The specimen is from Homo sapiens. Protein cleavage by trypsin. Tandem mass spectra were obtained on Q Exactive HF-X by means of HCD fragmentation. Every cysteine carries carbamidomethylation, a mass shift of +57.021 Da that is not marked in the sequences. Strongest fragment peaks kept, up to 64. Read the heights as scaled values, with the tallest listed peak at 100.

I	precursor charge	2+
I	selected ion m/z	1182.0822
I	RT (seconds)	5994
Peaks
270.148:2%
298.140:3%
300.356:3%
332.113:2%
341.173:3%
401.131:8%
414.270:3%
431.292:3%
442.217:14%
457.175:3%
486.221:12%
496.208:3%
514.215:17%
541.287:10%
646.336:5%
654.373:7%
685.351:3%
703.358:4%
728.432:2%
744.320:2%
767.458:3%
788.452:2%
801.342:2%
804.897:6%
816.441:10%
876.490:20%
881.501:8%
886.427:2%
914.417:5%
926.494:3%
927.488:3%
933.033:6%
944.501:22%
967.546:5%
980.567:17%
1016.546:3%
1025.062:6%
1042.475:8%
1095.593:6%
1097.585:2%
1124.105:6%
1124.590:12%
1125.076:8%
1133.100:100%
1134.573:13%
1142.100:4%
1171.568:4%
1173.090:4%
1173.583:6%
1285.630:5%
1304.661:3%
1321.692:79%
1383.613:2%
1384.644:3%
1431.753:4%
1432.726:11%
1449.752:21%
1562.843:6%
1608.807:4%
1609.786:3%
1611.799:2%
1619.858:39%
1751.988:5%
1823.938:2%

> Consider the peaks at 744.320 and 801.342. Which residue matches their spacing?
Measured gap 57.022 versus residue mass 57.021: a match to glycine (G).

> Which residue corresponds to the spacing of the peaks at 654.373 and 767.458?
The observed gap, 113.085, agrees with the residue mass of leucine or isoleucine (L/I), 113.084.

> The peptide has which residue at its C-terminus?
The residue is arginine (R).

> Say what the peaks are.
| m/z | ion |
|---|---|
| 341.173 | y2 |
| 442.217 | y3 |
| 541.287 | y4 |
| 654.373 | y5 |
| 767.458 | y6 |
| 881.501 | y7 |
| 980.567 | y8 |
| 1095.593 | y9 |
| 1321.692 | y11 |
| 1449.752 | y12 |
| 1562.843 | y13 |
| 1619.858 | y14 |
| 1751.988 | y15 |
| 876.490 | y15++ |
| 933.033 | y16++ |
| 1016.546 | y17++ |
| 332.113 | b3 |
| 744.320 | b6 |
| 801.342 | b7 |
| 914.417 | b8 |
| 1042.475 | b9 |
| 1383.613 | b12 |
| 1304.661 | y11-NH3 |
| 1431.753 | y12-H2O |
| 1432.726 | y12-NH3 |
| 967.546 | y17-H3PO4++ |
| 1025.062 | y18-H3PO4++ |
| 401.131 | b4-H3PO4 |
| 514.215 | b5-H3PO4 |
| 646.336 | b6-H3PO4 |
| 703.358 | b7-H3PO4 |
| 816.441 | b8-H3PO4 |
| 944.501 | b9-H3PO4 |
| 1285.630 | b12-H3PO4 |
| 1611.799 | b15-H3PO4 |
| 1823.938 | b17-H3PO4 |
| 886.427 | a8 |
| 1133.100 | precursor-H3PO4++ |
| 1173.090 | precursor-H2O++ |
| 1173.583 | precursor-NH3++ |
| 431.292 | int. K(+4.03)GLQ |

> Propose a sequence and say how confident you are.
* SEDS(+79.97)IK(+4.03)GLQPEDVNLLVTCR(+6.02) [0.99]

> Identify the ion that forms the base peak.
The peak at m/z 1133.100 is precursor-H3PO4++: the whole peptide after loss of phosphoric acid.